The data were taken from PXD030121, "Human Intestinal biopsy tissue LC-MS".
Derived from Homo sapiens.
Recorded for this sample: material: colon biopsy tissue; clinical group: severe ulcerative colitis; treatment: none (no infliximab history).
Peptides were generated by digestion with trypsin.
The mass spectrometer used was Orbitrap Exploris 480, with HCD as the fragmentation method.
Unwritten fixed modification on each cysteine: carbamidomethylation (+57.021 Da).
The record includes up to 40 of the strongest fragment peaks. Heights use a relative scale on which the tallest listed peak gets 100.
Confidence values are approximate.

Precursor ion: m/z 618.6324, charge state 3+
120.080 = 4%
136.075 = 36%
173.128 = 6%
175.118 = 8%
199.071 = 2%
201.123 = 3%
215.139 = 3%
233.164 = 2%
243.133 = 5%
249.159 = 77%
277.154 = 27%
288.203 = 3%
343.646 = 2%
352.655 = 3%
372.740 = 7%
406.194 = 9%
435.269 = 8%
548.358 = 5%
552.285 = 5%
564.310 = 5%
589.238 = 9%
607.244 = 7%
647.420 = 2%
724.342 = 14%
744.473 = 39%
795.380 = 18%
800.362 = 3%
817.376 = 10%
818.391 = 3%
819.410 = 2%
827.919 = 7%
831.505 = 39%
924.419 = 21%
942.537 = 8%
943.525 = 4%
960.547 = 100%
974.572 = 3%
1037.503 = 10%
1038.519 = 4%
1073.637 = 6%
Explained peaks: {"924.419": "y(7)", "795.380": "y(6)", "724.342": "y(5)", "1037.503": "y(8)", "817.376": "b(7)", "589.238": "b(5)-H2O", "435.269": "y(3)", "175.118": "y(1)", "607.244": "b(5)", "564.310": "y(4)", "120.080": "imm. F", "352.655": "b(6) 2+", "288.203": "y(2)", "800.362": "b(7)-NH3", "343.646": "b(6)-H2O 2+"}
Suggested sequence: K[+43.0058]CSTSPLLEACEFLR
Estimated probability: 80%
Not ruled out: [+43.0058]-KCSTSPLLEACEFLR [10%]
Protein's organism: Homo sapiens